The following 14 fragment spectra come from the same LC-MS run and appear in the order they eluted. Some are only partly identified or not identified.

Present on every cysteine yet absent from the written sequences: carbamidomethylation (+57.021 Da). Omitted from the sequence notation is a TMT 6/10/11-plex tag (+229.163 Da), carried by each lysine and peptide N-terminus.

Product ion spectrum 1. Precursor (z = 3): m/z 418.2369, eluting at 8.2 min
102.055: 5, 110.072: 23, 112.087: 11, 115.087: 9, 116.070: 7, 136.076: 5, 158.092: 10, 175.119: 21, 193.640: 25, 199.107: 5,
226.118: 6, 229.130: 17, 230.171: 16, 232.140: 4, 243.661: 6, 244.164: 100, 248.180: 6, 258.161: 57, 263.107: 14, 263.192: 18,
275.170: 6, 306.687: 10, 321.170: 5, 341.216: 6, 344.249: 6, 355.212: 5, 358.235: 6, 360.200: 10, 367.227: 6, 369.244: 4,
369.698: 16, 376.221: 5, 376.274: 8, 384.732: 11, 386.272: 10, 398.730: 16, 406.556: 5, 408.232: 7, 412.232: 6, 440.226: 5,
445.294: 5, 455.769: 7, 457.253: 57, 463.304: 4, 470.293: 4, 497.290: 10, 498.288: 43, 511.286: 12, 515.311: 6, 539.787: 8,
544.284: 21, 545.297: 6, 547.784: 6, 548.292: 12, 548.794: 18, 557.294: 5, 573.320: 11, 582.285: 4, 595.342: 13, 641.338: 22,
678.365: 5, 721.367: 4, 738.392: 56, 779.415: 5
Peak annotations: y4 = 457.253; b2 2+ = 258.161; y7 = 738.392; b2-NH3 = 498.288; b1 2+ = 193.640; y6 = 641.338; y5 = 544.284; y1 = 175.119; y4 2+ = 229.130; y7 2+ = 369.698; b5 2+ = 398.730; intact tag = 230.171; b3-NH3 = 595.342; b7 2+ = 511.286; immonium R-NH3 = 112.087; y1-NH3 = 158.092; y3 = 360.200; b3 2+ = 306.687; b1 = 386.272; parent-H2O 3+ = 412.232; b2 = 515.311; internal-PQ = 226.118; b4 2+ = 355.212; immonium E = 102.055; y4-NH3 = 440.226; y6 2+ = 321.170; y2 = 232.140; y7-NH3 = 721.367
Leading candidate: REPPSPQGR
Certainty: 99%

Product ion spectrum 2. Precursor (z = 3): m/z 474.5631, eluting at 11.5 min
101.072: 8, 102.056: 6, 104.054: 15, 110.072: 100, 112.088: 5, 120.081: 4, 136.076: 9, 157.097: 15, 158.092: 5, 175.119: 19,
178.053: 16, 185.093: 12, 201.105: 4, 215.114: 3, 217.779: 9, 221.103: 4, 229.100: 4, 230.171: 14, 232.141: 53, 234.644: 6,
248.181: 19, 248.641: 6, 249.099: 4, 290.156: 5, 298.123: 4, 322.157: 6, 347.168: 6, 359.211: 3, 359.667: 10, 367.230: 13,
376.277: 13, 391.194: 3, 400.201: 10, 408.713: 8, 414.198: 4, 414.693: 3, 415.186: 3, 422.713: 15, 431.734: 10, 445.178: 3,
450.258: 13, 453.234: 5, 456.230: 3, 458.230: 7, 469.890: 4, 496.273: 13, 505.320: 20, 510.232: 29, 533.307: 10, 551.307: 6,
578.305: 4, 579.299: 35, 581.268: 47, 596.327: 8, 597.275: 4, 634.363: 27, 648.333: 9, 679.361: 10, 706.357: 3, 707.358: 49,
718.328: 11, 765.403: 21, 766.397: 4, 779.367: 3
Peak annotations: immonium H = 110.072; y1 = 175.119; immonium M = 104.054; intact tag = 230.171; b2 = 496.273; y5 = 533.307; y6 = 648.333; b3 2+ = 322.157; b2 2+ = 248.641; immonium E = 102.056; y1-NH3 = 158.092; immonium R-NH3 = 112.088; b1 = 359.211; y7 = 779.367
Leading candidate: EHM[+15.9949]MDGVTTR
Certainty: 75%
Other possibilities: GYDQFAYDGR picked at isotope +1, probability 20%

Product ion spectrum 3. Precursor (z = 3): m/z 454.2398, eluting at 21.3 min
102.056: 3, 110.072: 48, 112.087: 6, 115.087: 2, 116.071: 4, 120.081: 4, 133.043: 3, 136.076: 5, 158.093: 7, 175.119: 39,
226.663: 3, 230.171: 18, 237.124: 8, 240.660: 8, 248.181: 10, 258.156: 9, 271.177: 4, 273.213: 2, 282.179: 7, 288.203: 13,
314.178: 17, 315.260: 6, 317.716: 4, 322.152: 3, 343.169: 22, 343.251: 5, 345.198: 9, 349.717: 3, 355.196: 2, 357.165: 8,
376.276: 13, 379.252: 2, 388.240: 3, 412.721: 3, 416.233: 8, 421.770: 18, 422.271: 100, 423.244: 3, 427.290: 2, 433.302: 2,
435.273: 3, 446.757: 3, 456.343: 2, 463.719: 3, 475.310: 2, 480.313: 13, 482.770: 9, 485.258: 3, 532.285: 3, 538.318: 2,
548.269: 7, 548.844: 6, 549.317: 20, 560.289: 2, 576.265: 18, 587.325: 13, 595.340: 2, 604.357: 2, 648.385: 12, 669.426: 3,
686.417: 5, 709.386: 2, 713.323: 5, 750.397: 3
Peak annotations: immonium H = 110.072; y1 = 175.119; y4 = 549.317; intact tag = 230.171; b3 = 576.265; y2 = 288.203; y5 = 648.385; b4 2+ = 357.165; b2 = 416.233; y1-NH3 = 158.093; a3 = 548.269; immonium R-NH3 = 112.087; b4 = 713.323; immonium F = 120.081; y2-NH3 = 271.177; y4-NH3 = 532.285; immonium C(cam) = 133.043; immonium E = 102.056; b6 2+ = 463.719; y3 = 435.273; a2 = 388.240
Leading candidate: GECHVNFIR
Certainty: 99%

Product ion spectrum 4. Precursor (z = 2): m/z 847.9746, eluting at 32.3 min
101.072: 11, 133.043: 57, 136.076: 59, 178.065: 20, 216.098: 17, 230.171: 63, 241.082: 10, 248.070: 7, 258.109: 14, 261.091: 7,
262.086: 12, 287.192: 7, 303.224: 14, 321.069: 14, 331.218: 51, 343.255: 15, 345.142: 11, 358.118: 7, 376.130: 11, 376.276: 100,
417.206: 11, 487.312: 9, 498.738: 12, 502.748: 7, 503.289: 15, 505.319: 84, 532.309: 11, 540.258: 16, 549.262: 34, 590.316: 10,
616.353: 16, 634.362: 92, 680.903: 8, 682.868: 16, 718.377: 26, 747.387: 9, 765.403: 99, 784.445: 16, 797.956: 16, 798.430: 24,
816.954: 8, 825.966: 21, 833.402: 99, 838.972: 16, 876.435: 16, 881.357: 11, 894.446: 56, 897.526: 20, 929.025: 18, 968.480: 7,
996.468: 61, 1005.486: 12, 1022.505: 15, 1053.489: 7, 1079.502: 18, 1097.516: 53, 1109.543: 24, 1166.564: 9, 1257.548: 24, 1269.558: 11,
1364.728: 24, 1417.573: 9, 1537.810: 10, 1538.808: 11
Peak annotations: y1 = 376.276; intact tag = 230.171; immonium Y = 136.076; b1 = 331.218; y11 = 1364.728; y6 = 897.526; y5 = 784.445; parent-H2O 2+ = 838.972; y11 2+ = 682.868; a1 = 303.224
Leading candidate: TPTGPDLGTSYK
Certainty: 90%

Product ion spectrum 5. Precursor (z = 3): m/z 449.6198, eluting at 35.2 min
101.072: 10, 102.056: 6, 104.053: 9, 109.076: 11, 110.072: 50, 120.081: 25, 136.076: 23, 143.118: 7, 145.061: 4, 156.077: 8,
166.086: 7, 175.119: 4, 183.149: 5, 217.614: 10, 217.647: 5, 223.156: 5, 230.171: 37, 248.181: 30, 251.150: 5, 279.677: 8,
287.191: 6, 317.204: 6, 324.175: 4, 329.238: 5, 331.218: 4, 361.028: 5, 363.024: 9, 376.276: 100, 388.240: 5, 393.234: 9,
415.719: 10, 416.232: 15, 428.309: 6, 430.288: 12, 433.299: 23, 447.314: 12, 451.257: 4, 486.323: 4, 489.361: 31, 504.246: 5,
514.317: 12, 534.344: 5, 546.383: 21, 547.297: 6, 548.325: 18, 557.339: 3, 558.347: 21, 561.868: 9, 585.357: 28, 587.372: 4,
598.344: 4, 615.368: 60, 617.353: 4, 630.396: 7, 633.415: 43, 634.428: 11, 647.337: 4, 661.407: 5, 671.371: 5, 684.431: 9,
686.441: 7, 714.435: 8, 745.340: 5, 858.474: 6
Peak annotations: y1 = 376.276; b4 = 615.368; y4 = 633.415; intact tag = 230.171; y2 = 489.361; y3 = 546.383; b3 = 558.347; b2 = 430.288; immonium Q = 101.072; b5 = 714.435; a5 = 686.441; b1 = 317.204; a4 = 587.372; b4-NH3 = 598.344
Leading candidate: SLQGVSGLK
Certainty: 99%

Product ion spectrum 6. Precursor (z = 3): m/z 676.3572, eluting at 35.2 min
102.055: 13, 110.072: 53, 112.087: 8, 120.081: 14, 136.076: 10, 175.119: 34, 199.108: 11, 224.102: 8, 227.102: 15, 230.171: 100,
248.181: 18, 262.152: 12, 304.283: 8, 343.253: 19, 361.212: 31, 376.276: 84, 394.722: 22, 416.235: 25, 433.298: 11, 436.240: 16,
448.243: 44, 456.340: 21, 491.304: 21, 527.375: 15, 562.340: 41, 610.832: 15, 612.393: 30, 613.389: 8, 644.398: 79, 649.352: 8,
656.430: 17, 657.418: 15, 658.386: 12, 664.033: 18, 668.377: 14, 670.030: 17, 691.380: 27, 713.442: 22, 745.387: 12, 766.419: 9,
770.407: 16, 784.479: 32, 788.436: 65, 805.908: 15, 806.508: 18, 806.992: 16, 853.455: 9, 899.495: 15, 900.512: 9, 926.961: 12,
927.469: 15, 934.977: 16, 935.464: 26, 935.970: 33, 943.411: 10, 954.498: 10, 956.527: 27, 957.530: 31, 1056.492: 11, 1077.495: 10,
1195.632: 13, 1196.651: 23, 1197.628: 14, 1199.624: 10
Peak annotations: intact tag = 230.171; y1 = 175.119; b1 = 361.212; b9 2+ = 770.407; b12 2+ iso1 = 927.469; b10 2+ = 805.908; immonium F = 120.081; immonium E = 102.055; b12 2+ = 926.961; b11-H2O 2+ = 853.455; immonium R-NH3 = 112.087
Leading candidate: MTGEEKEFEAIER
Certainty: 90%

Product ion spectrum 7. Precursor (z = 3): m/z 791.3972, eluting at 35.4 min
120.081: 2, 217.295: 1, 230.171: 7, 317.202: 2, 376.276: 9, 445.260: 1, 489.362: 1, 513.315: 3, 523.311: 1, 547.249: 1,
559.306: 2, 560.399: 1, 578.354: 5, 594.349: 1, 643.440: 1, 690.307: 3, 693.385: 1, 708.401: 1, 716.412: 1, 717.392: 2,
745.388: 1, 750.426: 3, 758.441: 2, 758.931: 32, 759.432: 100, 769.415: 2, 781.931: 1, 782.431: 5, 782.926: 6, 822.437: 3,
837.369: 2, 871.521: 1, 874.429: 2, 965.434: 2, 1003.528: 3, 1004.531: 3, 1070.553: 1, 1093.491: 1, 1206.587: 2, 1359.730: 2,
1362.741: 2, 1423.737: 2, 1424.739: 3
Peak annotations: y1 = 376.276; intact tag = 230.171; b4 = 690.307; y5 = 822.437; b6 = 965.434; immonium F = 120.081; b5 = 837.369; y5-CH4SO = 758.441; y3 = 594.349; b7 = 1093.491; a2 = 445.260; y2 = 523.311; y6-CH4SO = 871.521
Leading candidate: ENGCFQQSGSLLNNAM[+15.9949]K
Certainty: 90%
Looks chimeric with: SQNWEM[+15.9949]AIK (2+), giving y2 = 489.362; b3 = 559.306; y3 = 560.399; b4 = 745.388; b5 = 874.429

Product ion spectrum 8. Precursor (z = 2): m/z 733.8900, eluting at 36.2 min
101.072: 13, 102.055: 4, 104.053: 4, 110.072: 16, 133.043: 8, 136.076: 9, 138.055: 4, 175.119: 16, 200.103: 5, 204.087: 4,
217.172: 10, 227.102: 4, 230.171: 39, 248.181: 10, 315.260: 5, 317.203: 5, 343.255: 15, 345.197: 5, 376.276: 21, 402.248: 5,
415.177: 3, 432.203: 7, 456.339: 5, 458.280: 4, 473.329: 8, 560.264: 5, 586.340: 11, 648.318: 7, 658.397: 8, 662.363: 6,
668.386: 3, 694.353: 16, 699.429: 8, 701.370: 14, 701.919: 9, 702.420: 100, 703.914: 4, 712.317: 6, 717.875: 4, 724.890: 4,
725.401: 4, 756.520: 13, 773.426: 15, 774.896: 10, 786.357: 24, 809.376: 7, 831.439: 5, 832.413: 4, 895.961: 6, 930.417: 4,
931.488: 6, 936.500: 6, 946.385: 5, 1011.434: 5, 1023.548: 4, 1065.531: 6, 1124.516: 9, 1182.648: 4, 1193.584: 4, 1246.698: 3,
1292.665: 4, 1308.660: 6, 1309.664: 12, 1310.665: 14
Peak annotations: intact tag = 230.171; y1 = 175.119; y5 = 694.353; b1 = 343.255; b5 = 773.426; immonium Q = 101.072; immonium Y = 136.076; y9 = 1124.516; b4 = 658.397; y6 = 809.376; b7 = 1065.531; b6 = 936.500; a1 = 315.260; y3 = 402.248; b2 = 456.339; y8 = 1011.434; immonium E = 102.055; b8 = 1193.584; b9 = 1292.665; parent-H2O 2+ = 724.890
Leading candidate: LLSDDYEQVR
Certainty: 99%
Looks chimeric with: VEQLPSGLEHDNLEAQCPEQPCR (4+), giving y3 = 432.203; b2 = 458.280; y4 = 560.264; b3 = 586.340; b4 = 699.429; y6 = 786.357; y7 = 946.385

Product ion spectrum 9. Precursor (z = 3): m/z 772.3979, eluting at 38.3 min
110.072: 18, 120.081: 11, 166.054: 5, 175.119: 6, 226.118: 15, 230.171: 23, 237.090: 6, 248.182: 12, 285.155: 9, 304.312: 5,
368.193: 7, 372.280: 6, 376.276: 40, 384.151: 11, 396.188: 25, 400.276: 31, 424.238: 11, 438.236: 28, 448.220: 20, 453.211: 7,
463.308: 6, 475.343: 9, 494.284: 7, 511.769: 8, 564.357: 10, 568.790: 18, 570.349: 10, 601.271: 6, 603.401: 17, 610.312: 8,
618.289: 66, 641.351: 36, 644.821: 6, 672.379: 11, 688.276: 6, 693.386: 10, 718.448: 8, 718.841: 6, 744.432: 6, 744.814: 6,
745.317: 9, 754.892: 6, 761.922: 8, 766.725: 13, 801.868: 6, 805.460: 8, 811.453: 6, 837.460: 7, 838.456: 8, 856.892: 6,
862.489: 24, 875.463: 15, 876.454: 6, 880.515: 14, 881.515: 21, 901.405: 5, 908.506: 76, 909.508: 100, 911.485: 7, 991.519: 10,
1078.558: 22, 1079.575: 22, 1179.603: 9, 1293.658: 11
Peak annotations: y1 = 376.276; b3 = 641.351; b5 2+ = 438.236; y6 = 862.489; intact tag = 230.171; y8 = 1078.558; immonium H = 110.072; b7 2+ = 568.790; y3 = 603.401; b5 = 875.463; parent-NH3 3+ = 766.725; y10 = 1293.658; immonium F = 120.081; y7 = 991.519; y9 = 1179.603; y2 = 475.343; b8-H2O 2+ = 610.312; y5 = 805.460; b6 2+ = 511.769; b2 = 494.284; b13 2+ = 856.892; b10-NH3 2+ = 718.841
Leading candidate: TYFPHFNTSEGSDQVK
Certainty: 99%

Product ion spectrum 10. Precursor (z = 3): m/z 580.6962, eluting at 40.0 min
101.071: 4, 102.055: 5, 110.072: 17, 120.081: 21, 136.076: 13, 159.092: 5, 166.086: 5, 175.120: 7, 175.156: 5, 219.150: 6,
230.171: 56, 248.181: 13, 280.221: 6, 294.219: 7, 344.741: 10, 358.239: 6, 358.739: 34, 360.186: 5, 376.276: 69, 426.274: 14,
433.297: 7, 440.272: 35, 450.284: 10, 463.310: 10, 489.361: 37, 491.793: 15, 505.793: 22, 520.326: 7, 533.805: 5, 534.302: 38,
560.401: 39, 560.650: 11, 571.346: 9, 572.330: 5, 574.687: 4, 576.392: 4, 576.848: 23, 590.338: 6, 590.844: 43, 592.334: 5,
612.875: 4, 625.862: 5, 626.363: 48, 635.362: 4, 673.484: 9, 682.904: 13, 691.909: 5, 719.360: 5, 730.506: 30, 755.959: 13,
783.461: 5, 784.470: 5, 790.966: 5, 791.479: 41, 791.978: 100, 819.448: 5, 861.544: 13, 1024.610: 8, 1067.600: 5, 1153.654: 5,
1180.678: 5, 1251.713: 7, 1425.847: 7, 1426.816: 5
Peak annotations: y1 = 376.276; intact tag = 230.171; b7 2+ = 626.363; b6 2+ = 590.844; y3 = 560.401; b5 2+ = 534.302; y2 = 489.361; b3 2+ = 440.272; b2 2+ = 358.739; y5 = 730.506; b4 2+ = 505.793; immonium Y = 136.076; b8 2+ = 682.904; y6 = 861.544; y4 = 673.484; y7 = 1024.610; b7 = 1251.713; b1 2+ = 294.219; y8 = 1153.654; immonium E = 102.055; b5 = 1067.600; b6 = 1180.678; parent-H2O 3+ = 574.687
Leading candidate: KEYMGLAIK
Certainty: 99%

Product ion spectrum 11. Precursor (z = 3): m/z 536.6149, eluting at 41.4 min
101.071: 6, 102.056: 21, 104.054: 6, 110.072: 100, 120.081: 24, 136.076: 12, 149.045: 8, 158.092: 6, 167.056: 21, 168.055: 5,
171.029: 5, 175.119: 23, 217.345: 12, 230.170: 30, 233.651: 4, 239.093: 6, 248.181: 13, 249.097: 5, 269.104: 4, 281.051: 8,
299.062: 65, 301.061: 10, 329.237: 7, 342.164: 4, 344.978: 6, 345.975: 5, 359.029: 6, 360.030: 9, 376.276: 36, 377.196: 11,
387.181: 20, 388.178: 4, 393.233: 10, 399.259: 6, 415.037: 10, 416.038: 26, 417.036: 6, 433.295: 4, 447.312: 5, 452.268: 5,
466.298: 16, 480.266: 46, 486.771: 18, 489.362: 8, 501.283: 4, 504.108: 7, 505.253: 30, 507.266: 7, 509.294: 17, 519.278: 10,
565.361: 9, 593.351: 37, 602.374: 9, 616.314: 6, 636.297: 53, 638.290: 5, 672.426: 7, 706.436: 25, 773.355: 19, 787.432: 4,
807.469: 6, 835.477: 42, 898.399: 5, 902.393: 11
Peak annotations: immonium H = 110.072; y5 = 636.297; b2 = 480.266; b5 = 835.477; b3 = 593.351; intact tag = 230.170; y4 = 505.253; b4 = 706.436; y1 = 175.119; immonium E = 102.056; y6 2+ = 387.181; y6 = 773.355; b6 2+ = 486.771; immonium Y = 136.076; y7 = 902.393; y3 = 377.196; b1 = 393.233; immonium M = 104.054; immonium Q = 101.071; y1-NH3 = 158.092; a2 = 452.268; internal-HM = 269.104
Leading candidate: YSLLEHMQAMR
Certainty: 99%

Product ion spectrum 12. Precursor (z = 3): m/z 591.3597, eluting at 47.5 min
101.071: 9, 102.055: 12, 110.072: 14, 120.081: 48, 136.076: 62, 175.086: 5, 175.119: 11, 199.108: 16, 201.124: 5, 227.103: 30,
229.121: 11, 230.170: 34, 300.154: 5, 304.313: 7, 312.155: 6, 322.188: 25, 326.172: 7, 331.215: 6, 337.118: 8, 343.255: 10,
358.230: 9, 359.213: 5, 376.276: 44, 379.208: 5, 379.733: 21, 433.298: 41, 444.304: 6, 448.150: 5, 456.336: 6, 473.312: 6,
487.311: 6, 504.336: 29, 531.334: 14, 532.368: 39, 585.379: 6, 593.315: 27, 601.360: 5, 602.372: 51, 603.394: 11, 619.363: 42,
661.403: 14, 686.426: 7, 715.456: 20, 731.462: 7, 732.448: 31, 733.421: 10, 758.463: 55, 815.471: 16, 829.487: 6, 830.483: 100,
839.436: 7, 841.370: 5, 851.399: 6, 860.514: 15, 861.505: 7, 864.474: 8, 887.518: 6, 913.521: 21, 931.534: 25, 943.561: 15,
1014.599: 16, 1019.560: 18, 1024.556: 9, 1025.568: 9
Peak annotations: b6 = 830.483; y5 = 758.463; b4 = 602.372; y1 = 376.276; y2 = 433.298; y3 = 532.368; intact tag = 230.170; y5 2+ = 379.733; b5 = 715.456; b8 = 1014.599; b7 = 943.561; b3 = 531.334; y4 = 661.403; immonium E = 102.055; internal-PEV = 326.172; y6 = 829.487; b2 = 444.304; b1 = 331.215; internal-ALD = 300.154
Leading candidate: TISALDLAPEVGK
Certainty: 99%

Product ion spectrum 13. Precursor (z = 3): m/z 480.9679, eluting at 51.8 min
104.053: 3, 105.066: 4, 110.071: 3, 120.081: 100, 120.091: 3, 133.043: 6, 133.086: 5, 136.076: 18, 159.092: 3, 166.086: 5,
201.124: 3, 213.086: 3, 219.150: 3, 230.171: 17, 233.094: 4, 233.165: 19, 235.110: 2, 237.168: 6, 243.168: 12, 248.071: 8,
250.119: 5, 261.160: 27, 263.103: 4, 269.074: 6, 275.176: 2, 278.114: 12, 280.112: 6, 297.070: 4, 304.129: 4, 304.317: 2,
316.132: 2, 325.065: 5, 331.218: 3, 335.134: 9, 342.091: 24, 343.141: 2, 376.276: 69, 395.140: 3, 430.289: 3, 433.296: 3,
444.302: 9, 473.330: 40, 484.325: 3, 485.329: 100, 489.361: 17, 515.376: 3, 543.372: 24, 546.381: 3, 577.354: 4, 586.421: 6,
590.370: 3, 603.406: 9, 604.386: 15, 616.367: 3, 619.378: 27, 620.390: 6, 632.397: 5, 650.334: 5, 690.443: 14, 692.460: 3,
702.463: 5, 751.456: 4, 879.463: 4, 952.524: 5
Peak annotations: immonium F = 120.081; y1 = 376.276; b3 = 543.372; y2 = 489.361; intact tag = 230.171; y3 = 604.386; b4 = 690.443; b2 = 444.302; y4 = 751.456; b1 = 331.218; a3 = 515.376
Leading candidate: TLVFFDLK
Certainty: 99%

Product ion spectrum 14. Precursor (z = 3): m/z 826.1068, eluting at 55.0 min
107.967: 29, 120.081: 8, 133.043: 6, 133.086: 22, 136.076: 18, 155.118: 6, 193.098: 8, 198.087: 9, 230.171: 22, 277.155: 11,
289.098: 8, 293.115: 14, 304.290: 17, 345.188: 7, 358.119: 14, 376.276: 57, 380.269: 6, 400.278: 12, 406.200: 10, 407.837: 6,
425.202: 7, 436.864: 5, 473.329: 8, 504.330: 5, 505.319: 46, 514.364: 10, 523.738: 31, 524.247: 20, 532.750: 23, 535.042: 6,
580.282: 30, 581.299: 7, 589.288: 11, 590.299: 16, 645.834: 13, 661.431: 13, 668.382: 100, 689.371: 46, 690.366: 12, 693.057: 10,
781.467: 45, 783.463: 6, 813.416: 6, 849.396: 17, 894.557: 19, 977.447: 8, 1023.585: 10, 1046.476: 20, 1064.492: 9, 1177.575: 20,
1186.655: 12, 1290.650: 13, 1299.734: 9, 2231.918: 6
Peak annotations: y3 = 668.382; y1 = 376.276; y2 = 505.319; b5 = 689.371; y4 = 781.467; intact tag = 230.171; b9 = 1177.575; b8-H2O = 1046.476; y5 = 894.557; immonium Y = 136.076; b6 = 849.396; b4 = 590.299; internal-YE = 293.115; b10 = 1290.650; y7 = 1186.655; internal-LY = 277.155; internal-LYE = 406.200; y6 = 1023.585; b8 = 1064.492; y8 = 1299.734; internal-CQ = 289.098; b7 = 977.447; immonium C(cam) = 133.043
Leading candidate: DSSAVCQSLLYELLYEK
Certainty: 99%

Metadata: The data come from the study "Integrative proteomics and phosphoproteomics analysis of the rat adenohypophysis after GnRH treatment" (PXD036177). Source species: Rattus norvegicus. Experimental condition: material: adenohypophysis; multiplexed conditions: negative control and GnRH (gonadorelin) treated. The digesting enzyme was trypsin. The fragmentation method was HCD, and the measurements were made on Q Exactive HF.